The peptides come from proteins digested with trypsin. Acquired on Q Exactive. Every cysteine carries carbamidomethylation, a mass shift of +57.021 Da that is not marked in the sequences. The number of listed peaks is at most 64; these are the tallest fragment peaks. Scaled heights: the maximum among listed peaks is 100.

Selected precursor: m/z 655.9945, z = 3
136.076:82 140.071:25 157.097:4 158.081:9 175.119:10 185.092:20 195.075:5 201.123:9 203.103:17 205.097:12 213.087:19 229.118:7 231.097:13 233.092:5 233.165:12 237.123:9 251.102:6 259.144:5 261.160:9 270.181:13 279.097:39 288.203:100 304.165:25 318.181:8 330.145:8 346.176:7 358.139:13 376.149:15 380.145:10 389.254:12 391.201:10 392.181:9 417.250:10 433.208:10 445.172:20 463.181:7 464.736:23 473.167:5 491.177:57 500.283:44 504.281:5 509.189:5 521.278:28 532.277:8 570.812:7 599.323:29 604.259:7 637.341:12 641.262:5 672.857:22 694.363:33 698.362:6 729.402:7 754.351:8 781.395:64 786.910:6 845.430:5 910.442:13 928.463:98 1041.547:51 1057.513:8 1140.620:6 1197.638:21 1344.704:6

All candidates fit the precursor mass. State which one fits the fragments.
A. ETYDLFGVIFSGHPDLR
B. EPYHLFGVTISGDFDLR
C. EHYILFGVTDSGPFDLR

A fits best. Matched b and y ion counts: 21 for A, 2 for B and 2 for C.

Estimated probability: 99%
Peak identities: 136.076 [imm. Y], 157.097 [GV internal], 175.119 [y1], 201.123 [DL-CO internal], 203.103 [a2], 205.097 [FG internal], 213.087 [b2-H2O], 229.118 [DL internal], 231.097 [b2], 233.165 [LF-CO internal], 251.102 [YD-CO internal], 261.160 [LF internal], 270.181 [GVI internal], 279.097 [YD internal], 288.203 [y2], 304.165 [FGV internal], 318.181 [LFG internal], 376.149 [b3-H2O], 380.145 [TYD internal], 391.201 [y7++], 392.181 [YDL internal], 417.250 [LFGV internal], 433.208 [DLFG internal], 464.736 [y8++], 491.177 [b4-H2O], 500.283 [y4], 509.189 [b4], 521.278 [y9++], 570.812 [y10++], 599.323 [y11++], 604.259 [b5-H2O], 637.341 [y5], 672.857 [y12++], 694.363 [y6], 729.402 [y13++], 781.395 [y7], 786.910 [y14++], 928.463 [y8], 1041.547 [y9], 1140.620 [y10], 1197.638 [y11], 1344.704 [y12]